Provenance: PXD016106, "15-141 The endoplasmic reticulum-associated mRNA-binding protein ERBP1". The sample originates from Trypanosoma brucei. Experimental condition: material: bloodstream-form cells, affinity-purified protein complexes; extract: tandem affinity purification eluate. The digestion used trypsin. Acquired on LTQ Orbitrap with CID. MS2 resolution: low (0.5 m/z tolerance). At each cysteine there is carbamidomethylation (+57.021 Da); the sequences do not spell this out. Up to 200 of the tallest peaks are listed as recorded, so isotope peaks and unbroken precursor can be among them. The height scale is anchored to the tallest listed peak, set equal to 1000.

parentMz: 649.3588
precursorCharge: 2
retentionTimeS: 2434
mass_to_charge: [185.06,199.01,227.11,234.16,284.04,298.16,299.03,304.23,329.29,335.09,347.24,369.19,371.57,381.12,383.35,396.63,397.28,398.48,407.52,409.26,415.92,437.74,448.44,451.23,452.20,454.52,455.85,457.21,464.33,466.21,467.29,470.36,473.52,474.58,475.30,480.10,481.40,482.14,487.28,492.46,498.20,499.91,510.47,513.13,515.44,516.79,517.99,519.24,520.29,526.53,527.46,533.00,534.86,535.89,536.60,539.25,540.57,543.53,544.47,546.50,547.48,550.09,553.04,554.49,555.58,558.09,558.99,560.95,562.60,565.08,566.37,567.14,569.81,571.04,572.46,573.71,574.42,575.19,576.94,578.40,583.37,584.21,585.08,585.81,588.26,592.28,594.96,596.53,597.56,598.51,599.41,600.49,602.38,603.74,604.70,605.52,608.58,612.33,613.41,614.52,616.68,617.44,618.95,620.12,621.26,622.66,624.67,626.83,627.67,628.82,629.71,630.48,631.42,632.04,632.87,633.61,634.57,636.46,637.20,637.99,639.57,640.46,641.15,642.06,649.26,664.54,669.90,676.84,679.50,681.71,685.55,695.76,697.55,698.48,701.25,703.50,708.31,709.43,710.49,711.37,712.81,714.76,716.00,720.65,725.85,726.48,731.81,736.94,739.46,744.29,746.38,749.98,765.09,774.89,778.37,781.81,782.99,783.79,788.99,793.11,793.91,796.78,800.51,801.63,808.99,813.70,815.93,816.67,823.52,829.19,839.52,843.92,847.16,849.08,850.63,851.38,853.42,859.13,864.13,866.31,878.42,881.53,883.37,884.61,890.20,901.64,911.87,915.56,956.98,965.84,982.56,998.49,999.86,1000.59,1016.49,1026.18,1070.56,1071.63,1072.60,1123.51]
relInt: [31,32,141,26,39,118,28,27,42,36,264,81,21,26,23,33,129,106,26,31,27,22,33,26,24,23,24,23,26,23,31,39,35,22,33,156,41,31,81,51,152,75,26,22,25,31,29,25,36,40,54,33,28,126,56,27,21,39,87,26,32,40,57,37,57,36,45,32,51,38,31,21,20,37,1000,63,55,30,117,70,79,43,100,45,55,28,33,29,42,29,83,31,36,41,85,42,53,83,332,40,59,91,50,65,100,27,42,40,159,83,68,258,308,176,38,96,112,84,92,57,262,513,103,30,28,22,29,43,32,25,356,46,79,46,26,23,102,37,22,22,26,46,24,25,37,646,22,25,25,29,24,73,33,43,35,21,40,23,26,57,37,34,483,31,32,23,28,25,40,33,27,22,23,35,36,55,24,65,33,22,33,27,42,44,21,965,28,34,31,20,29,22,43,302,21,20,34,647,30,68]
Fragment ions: y2 +ER (304.23), y4 +NG (475.30), y5 +P (572.46), y6 +L (685.55), y7 +D (800.51), y8 +T (901.64), y9 +V (1000.59), y10 +A (1071.63), b2 +II (227.11), b3 +A (298.16), b4 +V (397.28), b5 +T (498.20), b6 +D (613.41), b7 +L (726.48), b8 +P (823.52), precursor-H2O++ (640.46), b6 13C (614.52), y7 13C (801.63), y10 13C (1072.60)
Proposed peptide: IIAVTDLPNGER
Confidence: 99%
Next best: none
Modified residues: none; Molecular formula: C56H96N16O19; Error: -0.6 ppm; Share of listed intensity explained: 40%; Backbone bonds with an ion: 8 of 11; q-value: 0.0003; Precursor neutral mass: 1296.703 Da